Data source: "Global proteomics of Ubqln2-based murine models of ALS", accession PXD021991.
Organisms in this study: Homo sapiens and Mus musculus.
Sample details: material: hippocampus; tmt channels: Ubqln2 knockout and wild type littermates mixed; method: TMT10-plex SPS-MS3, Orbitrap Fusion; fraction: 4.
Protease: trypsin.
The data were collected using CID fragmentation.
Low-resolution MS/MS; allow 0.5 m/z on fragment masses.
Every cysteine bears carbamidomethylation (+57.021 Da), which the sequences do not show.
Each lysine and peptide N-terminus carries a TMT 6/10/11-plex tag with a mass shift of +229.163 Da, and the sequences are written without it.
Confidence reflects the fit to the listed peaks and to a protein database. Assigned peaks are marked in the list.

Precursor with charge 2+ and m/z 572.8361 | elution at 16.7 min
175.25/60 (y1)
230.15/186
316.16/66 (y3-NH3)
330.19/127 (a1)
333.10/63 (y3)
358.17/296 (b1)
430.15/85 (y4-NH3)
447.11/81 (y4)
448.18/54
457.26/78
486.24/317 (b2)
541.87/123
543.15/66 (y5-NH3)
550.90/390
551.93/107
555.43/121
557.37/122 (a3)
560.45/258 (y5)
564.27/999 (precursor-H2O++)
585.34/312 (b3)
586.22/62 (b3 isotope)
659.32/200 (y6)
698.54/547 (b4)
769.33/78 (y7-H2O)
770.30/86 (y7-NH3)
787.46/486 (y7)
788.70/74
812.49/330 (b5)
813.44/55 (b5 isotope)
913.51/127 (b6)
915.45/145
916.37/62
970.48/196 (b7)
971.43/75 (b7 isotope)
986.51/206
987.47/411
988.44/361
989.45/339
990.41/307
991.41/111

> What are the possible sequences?
QQVLNTGR
Confidence: 99%
Lower-ranked matches: n/a

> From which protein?
Teneurin-4 (Tenm4, Q3UHK6, Mus musculus), residues 2728 to 2735.

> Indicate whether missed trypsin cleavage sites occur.
No.

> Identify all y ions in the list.
y1, y3, y4, y5, y6 and y7.